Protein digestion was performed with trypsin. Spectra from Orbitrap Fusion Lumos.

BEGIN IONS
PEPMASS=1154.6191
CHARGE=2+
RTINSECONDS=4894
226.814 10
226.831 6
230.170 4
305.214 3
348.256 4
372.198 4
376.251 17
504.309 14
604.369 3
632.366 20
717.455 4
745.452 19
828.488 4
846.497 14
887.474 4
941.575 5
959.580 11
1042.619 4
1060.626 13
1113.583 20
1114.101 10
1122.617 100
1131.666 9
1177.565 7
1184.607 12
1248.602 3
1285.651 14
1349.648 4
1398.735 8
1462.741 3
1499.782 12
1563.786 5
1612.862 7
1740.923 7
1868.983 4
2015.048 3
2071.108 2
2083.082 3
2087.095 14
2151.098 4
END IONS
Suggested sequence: (+304.21)-AQQLTLTAPEMTALVGGM(+15.99)R
Match confidence: weak, 50%
Alternative assignments: (+304.21)-AQQLTLTAPEM(+15.99)TALVGGMR [weak, 40%]
The doubt is over which residue is modified.
Matched peaks for the leading candidate: 1122.617 = p-CH4SO²⁺; 632.366 = b(3); 745.452 = b(4); 376.251 = b(1); 1285.651 = y(13)-CH4SO; 504.309 = b(2); 846.497 = b(5); 1060.626 = b(7); 1499.782 = y(15)-CH4SO; 1184.607 = y(12)-CH4SO; 959.580 = b(6); 1131.666 = b(8); 1398.735 = y(14)-CH4SO; 1177.565 = y(11); 1612.862 = y(16)-CH4SO; 1740.923 = y(17)-CH4SO; 941.575 = b(6)-H2O; 1563.786 = y(15); 1042.619 = b(7)-H2O; 1349.648 = y(13); 372.198 = y(4)-CH4SO; 717.455 = a(4); 887.474 = y(9)-CH4SO; 1868.983 = y(18)-CH4SO; 348.256 = a(1); 828.488 = b(5)-H2O; 1462.741 = y(14); 305.214 = whole tag; 1248.602 = y(12); 604.369 = a(3)